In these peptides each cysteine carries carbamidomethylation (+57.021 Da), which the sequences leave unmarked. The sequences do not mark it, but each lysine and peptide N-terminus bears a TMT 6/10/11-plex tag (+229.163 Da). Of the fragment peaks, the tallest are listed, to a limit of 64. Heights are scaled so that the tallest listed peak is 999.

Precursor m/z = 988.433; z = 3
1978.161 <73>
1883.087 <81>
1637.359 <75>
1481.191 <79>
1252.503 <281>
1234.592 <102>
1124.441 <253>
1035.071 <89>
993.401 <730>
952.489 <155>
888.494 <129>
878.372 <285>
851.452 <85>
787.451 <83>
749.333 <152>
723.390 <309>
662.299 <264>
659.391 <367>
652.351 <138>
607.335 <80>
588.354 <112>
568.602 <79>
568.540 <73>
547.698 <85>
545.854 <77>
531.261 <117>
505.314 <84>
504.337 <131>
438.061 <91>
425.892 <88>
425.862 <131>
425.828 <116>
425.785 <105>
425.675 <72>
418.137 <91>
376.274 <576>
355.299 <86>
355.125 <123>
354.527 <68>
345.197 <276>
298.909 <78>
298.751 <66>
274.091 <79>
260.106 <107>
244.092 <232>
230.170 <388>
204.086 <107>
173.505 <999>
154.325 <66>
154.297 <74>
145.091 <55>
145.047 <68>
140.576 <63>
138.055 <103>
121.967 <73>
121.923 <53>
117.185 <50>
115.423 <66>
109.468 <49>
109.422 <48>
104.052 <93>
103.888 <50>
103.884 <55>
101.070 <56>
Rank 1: N[Deamidated]ADMSEDMQQDAVDCATQAM[Oxidation]EK (confidence 0.99)
Modifications: deamidation on N1 and oxidation on M20 | Explained intensity: 57% | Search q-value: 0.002 | Source protein: Dynein light chain 2, cytoplasmic (DYNLL2, Q96FJ2) | Position in protein: 10-31 | Observed mass: 2962.277 Da | Residues the ladder does not order: A2-D3, Q10-A16
Peak assignments:
m/z 101.070: imm. Q
m/z 104.052: imm. M
m/z 230.170: cleaved tag
m/z 244.092: internal-QD
m/z 260.106: internal-MQ
m/z 345.197: b1
m/z 376.274: y1
m/z 505.314: y2
m/z 531.261: b3
m/z 588.354: y3-CH4SO
m/z 652.351: y3
m/z 659.391: y4-CH4SO
m/z 662.299: b4
m/z 723.390: y4
m/z 749.333: b5
m/z 787.451: y5-CH4SO
m/z 851.452: y5
m/z 878.372: b6
m/z 888.494: y6-CH4SO
m/z 952.489: y6
m/z 993.401: b7
m/z 1124.441: b8
m/z 1234.592: y9-CH4SO
m/z 1252.503: b9

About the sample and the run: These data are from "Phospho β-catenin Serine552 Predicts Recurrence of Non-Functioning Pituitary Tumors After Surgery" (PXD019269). The sample was taken from Homo sapiens. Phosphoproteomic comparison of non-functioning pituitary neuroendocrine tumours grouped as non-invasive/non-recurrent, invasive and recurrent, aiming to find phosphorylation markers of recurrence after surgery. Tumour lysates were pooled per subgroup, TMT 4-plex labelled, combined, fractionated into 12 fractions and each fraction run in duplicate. Sample conditions: material: pituitary tumour tissue; clinical group: non-functioning pituitary tumour; extract: TiO2 phosphopeptide enrichment; tmt channels: non-invasive/non-recurrent (126), invasive (127, 129), recurrent (130); fraction: bRPLC fraction 5. Digestion was done with trypsin. Instrument = LTQ Orbitrap; fragmentation = HCD.